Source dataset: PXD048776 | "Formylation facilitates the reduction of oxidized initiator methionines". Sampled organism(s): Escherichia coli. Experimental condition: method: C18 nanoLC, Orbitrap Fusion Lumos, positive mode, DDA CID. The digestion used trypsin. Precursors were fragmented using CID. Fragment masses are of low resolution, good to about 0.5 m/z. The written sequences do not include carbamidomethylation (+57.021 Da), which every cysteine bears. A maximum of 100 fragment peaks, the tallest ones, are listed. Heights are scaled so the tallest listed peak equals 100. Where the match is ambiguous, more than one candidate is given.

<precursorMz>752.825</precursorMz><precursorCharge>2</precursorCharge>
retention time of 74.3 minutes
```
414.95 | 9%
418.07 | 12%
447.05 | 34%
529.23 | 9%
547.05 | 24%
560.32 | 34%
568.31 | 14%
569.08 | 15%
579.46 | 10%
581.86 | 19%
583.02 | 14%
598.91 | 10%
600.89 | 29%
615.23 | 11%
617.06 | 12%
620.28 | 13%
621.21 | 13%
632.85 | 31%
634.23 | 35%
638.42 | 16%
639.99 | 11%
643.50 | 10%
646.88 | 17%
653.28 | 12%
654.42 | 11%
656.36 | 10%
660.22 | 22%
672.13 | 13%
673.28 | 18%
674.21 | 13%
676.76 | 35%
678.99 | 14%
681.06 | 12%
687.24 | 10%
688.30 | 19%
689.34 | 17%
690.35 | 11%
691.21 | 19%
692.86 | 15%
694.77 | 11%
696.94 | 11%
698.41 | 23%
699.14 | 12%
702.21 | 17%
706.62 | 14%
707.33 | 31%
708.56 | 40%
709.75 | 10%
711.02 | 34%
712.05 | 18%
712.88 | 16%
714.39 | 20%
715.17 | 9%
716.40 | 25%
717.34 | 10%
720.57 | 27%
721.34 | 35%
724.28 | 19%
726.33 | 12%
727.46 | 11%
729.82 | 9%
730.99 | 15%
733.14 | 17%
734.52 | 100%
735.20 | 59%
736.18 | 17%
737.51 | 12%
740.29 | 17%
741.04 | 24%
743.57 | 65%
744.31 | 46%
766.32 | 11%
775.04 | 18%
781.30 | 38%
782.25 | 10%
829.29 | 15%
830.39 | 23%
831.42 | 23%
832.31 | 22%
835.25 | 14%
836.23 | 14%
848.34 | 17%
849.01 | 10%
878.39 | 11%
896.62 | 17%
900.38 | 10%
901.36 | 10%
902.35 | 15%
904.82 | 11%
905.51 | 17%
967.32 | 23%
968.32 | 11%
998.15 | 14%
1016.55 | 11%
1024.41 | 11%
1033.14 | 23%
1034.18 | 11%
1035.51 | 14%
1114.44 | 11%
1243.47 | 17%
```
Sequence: CTEM[Oxidation]WFTDGLTK - 90%
Mods: oxidation on M4; Share of listed intensity explained: 13%; Cleavages seen: 6 of 11; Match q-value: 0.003; Source protein: Peptidyl-tRNA hydrolase (pth, P0A7D3); Residues: 172-183; Species: Escherichia coli; Observed mass: 1503.635 Da
Annotation:
418.07: y4
634.23: y6
724.28: b5
743.57: precursor-H2O++
781.30: y7
782.25: y7 M+1
967.32: y8
968.32: y8 M+1
1114.44: y9
1243.47: y10